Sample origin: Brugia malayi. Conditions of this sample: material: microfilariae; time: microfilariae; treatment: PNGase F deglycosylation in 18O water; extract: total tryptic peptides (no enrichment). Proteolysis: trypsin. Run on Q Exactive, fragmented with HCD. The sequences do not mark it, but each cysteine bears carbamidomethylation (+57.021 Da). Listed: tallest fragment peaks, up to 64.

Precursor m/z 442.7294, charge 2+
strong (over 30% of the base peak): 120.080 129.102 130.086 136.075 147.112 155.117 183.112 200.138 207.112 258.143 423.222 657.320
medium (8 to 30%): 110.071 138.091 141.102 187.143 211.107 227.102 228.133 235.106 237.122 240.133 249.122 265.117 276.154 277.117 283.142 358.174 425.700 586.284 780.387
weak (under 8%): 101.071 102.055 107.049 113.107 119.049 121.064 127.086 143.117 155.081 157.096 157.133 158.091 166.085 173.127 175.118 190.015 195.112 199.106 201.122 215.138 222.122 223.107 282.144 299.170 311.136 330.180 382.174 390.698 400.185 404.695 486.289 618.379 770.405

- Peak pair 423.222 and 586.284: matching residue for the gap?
  It works out to 163.062, which fits tyrosine (Y) (residue mass 163.063).

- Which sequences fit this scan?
  NLAYFEK
Estimated confidence: confident, 99%

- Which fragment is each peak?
  102.055 = Imm-E | 120.080 = Imm-F | 129.102 = y1-H2O | 130.086 = y1-NH3 | 136.075 = Imm-Y | 147.112 = y1 | 200.138 = a2 | 207.112 = AY-CO internal | 211.107 = b2-NH3 | 228.133 = b2 | 235.106 = AY internal | 249.122 = FE-CO internal | 258.143 = y2-H2O | 276.154 = y2 | 277.117 = FE internal | 282.144 = b3-NH3 | 283.142 = YF-CO internal | 299.170 = b3 | 311.136 = YF internal | 382.174 = AYF internal | 423.222 = y3 | 586.284 = y4 | 657.320 = y5 | 770.405 = y6

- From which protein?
  NADH dehydrogenase [ubiquinone] 1 beta subcomplex subunit 5, mitochondrial (Bm2385, A0A0H5S340), residues 113 to 119.

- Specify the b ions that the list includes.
  b2 and b3.

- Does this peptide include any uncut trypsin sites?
  No missed sites.